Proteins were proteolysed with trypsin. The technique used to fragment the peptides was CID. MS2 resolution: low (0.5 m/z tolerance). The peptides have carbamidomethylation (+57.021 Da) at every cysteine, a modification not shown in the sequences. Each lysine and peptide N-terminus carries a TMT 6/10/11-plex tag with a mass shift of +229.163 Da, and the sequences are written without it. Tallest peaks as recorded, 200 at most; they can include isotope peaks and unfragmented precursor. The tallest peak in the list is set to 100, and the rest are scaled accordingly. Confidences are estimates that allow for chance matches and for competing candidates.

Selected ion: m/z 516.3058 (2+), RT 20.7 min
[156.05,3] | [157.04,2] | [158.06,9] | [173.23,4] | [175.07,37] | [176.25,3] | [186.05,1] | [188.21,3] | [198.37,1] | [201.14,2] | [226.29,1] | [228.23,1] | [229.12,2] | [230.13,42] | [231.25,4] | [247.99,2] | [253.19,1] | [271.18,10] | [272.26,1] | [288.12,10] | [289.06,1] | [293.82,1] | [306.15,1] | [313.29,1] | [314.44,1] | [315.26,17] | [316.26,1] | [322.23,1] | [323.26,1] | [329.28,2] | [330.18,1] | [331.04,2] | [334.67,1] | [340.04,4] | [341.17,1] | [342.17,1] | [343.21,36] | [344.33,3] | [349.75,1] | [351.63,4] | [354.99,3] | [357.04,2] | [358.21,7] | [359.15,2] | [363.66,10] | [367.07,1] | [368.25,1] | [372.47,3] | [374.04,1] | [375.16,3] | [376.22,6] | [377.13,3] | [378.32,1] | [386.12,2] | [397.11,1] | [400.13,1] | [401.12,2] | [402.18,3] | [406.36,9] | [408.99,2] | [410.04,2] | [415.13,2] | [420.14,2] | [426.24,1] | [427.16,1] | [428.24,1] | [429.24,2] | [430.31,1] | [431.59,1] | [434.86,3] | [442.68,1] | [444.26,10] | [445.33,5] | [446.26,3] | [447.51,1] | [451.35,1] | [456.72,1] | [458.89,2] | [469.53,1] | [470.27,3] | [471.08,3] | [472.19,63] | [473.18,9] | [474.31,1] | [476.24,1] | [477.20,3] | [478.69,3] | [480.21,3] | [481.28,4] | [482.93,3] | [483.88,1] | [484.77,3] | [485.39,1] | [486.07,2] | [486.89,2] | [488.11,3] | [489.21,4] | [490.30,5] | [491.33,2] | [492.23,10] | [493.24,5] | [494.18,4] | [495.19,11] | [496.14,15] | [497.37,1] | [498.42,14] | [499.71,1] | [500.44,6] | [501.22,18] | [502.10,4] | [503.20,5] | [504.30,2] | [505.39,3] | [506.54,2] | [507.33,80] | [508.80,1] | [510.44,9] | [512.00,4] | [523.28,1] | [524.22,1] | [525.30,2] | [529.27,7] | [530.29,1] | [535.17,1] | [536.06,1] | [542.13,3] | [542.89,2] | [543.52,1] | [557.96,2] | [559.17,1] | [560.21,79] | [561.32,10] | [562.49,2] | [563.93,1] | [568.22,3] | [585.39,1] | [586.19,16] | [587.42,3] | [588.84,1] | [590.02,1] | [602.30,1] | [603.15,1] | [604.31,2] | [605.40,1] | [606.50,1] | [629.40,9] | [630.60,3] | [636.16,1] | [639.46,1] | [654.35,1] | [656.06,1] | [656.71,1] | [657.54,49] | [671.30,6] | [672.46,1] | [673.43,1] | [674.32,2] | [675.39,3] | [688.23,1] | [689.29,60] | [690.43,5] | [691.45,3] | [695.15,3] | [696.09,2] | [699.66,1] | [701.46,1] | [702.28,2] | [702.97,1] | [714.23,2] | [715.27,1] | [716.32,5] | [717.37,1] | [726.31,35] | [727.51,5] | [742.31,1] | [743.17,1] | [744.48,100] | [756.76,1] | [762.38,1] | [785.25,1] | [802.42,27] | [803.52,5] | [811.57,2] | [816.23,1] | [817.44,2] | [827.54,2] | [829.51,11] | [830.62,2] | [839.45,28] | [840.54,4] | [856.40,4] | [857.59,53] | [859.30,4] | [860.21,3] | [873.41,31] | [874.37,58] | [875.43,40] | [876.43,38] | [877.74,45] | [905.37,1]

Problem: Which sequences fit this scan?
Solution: LEGGASLR
Reliability: firm
Could also be: none found

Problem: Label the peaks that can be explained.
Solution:
158.06 → y1-NH3
175.07 → y1
271.18 → y2-NH3
288.12 → y2
315.26 → a1
343.21 → b1
375.16 → y3
444.26 → a2
472.19 → b2
473.18 → b2 13C
501.22 → a3
503.20 → y5
504.30 → y5 13C
507.33 → parent-H2O²⁺
529.27 → b3
530.29 → b3 13C
560.21 → y6
561.32 → y6 13C
568.22 → b4-H2O
586.19 → b4
629.40 → a5
657.54 → b5
671.30 → y7-H2O
672.46 → y7-H2O 13C
689.29 → y7
690.43 → y7 13C
726.31 → b6-H2O
744.48 → b6
829.51 → a7
839.45 → b7-H2O
840.54 → b7-H2O 13C
857.59 → b7

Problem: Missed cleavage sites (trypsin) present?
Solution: Zero missed sites.